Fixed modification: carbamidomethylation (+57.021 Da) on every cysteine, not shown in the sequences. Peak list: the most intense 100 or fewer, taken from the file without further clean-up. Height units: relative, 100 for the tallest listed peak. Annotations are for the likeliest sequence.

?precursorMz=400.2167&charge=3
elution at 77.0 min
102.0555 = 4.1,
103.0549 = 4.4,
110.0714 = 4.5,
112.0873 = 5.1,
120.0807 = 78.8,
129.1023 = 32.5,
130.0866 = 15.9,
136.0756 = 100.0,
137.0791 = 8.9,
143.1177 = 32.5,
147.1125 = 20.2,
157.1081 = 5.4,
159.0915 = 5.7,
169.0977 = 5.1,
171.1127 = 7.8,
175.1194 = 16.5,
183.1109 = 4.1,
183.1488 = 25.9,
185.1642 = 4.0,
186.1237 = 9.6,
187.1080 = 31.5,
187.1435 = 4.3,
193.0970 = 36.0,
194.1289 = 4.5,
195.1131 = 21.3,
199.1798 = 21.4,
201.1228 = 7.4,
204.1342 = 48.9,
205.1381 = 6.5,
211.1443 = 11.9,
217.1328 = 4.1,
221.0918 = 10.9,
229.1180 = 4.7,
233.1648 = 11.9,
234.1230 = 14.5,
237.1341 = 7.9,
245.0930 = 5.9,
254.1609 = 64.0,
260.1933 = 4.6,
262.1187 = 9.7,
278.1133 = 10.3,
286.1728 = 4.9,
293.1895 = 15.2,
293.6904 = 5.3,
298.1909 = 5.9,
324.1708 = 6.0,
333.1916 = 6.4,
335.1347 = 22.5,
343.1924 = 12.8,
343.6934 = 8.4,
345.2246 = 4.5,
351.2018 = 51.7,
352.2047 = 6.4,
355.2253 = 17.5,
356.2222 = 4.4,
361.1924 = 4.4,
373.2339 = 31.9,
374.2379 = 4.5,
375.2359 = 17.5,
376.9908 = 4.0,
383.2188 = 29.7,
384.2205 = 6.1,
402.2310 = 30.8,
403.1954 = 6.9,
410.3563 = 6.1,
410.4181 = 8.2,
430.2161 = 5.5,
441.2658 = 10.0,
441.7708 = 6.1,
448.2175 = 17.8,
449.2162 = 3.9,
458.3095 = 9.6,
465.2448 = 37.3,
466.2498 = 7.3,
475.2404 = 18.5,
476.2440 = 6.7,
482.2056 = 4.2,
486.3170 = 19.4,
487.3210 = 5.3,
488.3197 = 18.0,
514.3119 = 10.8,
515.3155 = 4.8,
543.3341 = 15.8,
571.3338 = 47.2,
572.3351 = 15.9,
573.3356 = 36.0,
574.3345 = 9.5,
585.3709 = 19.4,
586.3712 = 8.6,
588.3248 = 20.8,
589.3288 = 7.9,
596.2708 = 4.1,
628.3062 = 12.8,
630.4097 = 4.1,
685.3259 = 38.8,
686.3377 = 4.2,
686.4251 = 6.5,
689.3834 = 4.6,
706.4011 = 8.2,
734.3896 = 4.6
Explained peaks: 136.0756 (immonium Y), 120.0807 (immonium F), 254.1609 (b2), 351.2018 (y3), 204.1342 (y2), 571.3338 (b5), 685.3259 (y6), 465.2448 (y4), 193.0970 (int(GY-CO)), 129.1023 (y1-H2O), 143.1177 (int(LG-CO)), 373.2339 (a3), 187.1080 (y2-NH3), 383.2188 (b3-H2O), 335.1347 (int(GYN)), 147.1125 (y1), 486.3170 (a4), 448.2175 (y4-NH3), 130.0866 (y1-NH3), 572.3351 (b5+i), 234.1230 (int(NF-CO)), 628.3062 (y5), 221.0918 (int(GY)), 514.3119 (b4), 278.1133 (int(YN)), 262.1187 (int(NF)), 186.1237 (y2-H2O), 137.0791 (immonium Y+i), 706.4011 (a6), 237.1341 (b2-NH3), 171.1127 (int(LG)), 466.2498 (y4+i), 205.1381 (y2+i), 352.2047 (y3+i), 333.1916 (y3-H2O), 384.2205 (b3-H2O+i), 487.3210 (a4+i), 112.0873 (immonium R-NH3), 286.1728 (b5(2+)), 515.3155 (b4+i), 734.3896 (b6), 374.2379 (a3+i), 482.2056 (int(GYNF))
Candidate: RPFLGYNFGK
Match probability: 0.99
Alternative assignments: n/a
Elemental formula: C58H83N15O13 | Bond coverage: 7 of 9 | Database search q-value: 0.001 | Observed mass: 1197.628 Da | Specificity: one end was not made by the enzyme | Order taken from the database: R1-P2, F3-L4

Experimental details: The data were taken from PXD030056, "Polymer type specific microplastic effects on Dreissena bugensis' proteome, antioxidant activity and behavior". The sample under study is from Dreissena rostriformis bugensis. The sample: material: digestive gland. Enzymatic digestion was performed using trypsin. Data acquired on Q Exactive HF-X.